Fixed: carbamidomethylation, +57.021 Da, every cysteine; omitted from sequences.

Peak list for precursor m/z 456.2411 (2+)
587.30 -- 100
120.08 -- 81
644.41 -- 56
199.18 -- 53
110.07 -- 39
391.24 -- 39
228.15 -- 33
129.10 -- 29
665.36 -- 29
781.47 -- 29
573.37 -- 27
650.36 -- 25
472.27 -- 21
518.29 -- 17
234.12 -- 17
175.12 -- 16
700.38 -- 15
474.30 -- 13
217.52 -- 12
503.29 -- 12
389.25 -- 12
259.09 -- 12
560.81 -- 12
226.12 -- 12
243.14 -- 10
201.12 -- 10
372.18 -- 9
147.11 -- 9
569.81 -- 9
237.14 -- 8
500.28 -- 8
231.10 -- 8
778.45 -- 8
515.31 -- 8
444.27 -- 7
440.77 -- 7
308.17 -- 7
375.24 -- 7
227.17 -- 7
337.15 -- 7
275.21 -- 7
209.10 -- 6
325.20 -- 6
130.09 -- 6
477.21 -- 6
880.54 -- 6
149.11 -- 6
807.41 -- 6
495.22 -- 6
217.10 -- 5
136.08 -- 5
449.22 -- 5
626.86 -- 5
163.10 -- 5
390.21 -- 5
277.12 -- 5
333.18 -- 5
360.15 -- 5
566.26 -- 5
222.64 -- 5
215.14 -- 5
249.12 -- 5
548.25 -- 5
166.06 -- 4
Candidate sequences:
#1 NFFLTNR: tentative, 60%
#2 NFFNKNK: speculative, 5%
More than one sequence is compatible with the scan.
Fragment annotation for the first candidate:
120.08: imm(F)
650.36: y5+
234.12: a2+
175.12: y1+
503.29: y4+
243.14: y4-H2O++
390.21: y3+
Looks chimeric with: RAPFDLFENKK/3 at m/z 455.58, with y1+ 147.11, b2+ 228.15, y2+ 275.21, b3+ 325.20, y3+ 389.25, b4+ 472.27, y4+ 518.29, b5+ 587.30, y5+ 665.36, b6+ 700.38, y6+ 778.45

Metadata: The sample was sourced from Homo sapiens. Experimental condition: material: brain tissue; clinical group: idiopathic Parkinson's disease. The peptides result from digestion with trypsin. Fragmentation was carried out by HCD, with Q Exactive HF as the instrument.